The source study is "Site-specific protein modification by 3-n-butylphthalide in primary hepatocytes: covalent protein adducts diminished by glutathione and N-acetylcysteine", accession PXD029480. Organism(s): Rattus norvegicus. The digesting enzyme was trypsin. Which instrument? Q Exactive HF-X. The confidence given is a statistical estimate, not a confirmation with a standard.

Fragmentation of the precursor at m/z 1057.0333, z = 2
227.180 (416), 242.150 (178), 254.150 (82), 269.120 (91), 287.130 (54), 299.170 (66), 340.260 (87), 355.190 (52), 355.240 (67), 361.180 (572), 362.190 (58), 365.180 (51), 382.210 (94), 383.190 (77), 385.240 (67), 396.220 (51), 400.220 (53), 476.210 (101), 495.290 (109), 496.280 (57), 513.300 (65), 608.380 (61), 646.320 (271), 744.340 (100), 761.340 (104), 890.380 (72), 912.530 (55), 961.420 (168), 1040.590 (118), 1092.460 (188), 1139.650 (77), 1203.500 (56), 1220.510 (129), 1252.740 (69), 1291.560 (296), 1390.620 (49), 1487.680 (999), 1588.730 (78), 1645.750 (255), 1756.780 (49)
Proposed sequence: ILLQGTPVAQMAEDAVDGER
Match confidence: confident
Formula: C89H149N25O32S; Calculated monoisotopic mass: 2112.0521 Da; Mass error: -0.0 ppm; Matched intensity: 72%; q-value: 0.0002; Taxon: Rattus norvegicus; Neutral mass: 2112.052 Da; Residues the ladder does not order: A15-V16, G18-R20
Assignments: 1487.680 is y14, 361.180 is y3, 1291.560 is y12, 646.320 is y6, 1645.750 is y16, 1092.460 is y10, 242.150 is internal LQ, 961.420 is y9, 1220.510 is y11, 761.340 is y7, 476.210 is y4, 744.340 is y14^2, 340.260 is b3, 1588.730 is y15, 890.380 is y8, 299.170 is internal LQG, 608.380 is b6-H2O, 1203.500 is y11-NH3, 287.130 is y2-NH3, 400.220 is internal LQGT, 396.220 is internal PVAQ, 1756.780 is y17-NH3, 1390.620 is y13